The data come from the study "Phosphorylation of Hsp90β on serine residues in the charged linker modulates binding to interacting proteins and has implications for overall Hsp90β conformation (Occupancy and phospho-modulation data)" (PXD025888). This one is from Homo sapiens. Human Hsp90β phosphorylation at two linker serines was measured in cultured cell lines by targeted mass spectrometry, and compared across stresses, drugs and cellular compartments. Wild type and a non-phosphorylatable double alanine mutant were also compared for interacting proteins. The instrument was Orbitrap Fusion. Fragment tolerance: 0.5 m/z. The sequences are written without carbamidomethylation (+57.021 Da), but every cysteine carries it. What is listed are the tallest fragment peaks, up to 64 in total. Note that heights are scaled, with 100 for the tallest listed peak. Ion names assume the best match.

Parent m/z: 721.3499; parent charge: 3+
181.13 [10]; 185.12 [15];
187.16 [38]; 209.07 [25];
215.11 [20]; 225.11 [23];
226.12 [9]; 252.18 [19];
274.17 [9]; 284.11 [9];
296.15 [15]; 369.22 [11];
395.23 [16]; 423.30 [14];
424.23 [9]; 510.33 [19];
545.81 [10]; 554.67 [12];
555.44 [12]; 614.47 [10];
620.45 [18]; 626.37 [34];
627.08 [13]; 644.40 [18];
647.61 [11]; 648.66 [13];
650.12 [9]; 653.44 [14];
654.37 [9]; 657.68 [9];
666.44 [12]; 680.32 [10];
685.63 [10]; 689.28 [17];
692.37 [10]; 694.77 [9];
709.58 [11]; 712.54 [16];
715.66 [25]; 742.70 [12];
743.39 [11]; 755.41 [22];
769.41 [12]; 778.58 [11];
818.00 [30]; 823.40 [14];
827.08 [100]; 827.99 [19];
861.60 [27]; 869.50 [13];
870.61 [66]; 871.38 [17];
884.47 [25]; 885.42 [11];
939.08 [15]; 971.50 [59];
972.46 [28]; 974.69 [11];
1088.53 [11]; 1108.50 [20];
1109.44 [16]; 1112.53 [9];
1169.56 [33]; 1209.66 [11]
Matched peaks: 185.12 (y1), 187.16 (a2), 215.11 (b2), 369.22 (y3), 395.23 (a4), 423.30 (b4), 510.33 (b5), 626.37 (y6), 692.37 (y13 2+), 715.66 (prec-H2O 3+), 755.41 (y7), 778.58 (y15 2+), 827.08 (y16 2+), 870.61 (y17 2+), 884.47 (y8), 885.42 (y8 isotope), 939.08 (y18 2+), 971.50 (y9), 972.46 (y9 isotope), 974.69 (y19 2+), 1108.50 (y10), 1109.44 (y10 isotope), 1209.66 (y11)
Likeliest peptide: TLAHSPATSSTHSEEGAEAIR(+10)
Confidence: 99%
Modified residues: a heavy SILAC label on R21
Matched intensity: 51%
Backbone bonds with an ion: 14 of 20
Organism: Homo sapiens